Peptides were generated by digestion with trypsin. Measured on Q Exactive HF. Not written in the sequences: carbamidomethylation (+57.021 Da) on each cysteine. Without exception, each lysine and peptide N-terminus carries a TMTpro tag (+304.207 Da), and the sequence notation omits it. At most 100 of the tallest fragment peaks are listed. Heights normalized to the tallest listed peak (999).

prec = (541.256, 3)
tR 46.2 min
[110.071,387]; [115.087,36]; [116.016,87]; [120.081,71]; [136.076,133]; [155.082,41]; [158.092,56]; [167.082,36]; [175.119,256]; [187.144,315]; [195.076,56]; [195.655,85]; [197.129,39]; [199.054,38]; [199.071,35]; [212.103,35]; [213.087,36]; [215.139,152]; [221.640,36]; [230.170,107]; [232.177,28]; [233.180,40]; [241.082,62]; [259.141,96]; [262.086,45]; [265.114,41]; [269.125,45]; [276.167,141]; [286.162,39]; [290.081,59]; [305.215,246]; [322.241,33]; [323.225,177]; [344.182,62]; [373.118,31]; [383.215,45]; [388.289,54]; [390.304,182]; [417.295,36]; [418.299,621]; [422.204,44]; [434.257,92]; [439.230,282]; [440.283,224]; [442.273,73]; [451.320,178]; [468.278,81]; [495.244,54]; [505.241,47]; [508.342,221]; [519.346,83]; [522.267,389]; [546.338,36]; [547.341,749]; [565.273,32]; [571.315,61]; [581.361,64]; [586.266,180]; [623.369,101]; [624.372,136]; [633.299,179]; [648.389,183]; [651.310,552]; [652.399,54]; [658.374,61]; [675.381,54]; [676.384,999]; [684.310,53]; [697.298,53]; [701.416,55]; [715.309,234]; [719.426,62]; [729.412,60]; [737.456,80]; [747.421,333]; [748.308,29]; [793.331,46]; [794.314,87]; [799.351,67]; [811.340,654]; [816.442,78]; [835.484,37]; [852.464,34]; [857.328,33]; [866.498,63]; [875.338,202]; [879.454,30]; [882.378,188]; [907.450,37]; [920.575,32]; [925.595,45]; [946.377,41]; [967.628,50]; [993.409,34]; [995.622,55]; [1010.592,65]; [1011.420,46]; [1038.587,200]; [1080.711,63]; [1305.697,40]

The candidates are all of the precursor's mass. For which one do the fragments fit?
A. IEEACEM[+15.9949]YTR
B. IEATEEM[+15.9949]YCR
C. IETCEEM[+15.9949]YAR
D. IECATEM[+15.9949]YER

The answer is A. Matched b and y ion counts: 12 for A, 4 for B, 4 for C and 4 for D.

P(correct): 99%
Labelled peaks: 175.119: y1 +R, 276.167: y2 +T, 439.230: y3 +Y, 586.266: y4 +M[+15.9949], 715.309: y5 +E, 875.338: y6 +C, 946.377: y7 +A, 418.299: b1 +I, 547.341: b2 +E, 676.384: b3 +E, 747.421: b4 +A, 907.450: b5 +C, 158.092: y1-NH3, 259.141: y2-NH3, 422.204: y3-NH3, 522.267: y4-CH4SO, 651.310: y5-CH4SO, 697.298: y5-H2O, 811.340: y6-CH4SO, 857.328: y6-H2O, 882.378: y7-CH4SO, 1011.420: y8-CH4SO, 658.374: b3-H2O, 729.412: b4-H2O, 390.304: a1, 519.346: a2, 648.389: a3, 719.426: a4, 879.454: a5, 262.086: internal CE-CO, 290.081: internal CE, 136.076: Imm-Y, 305.215: whole tag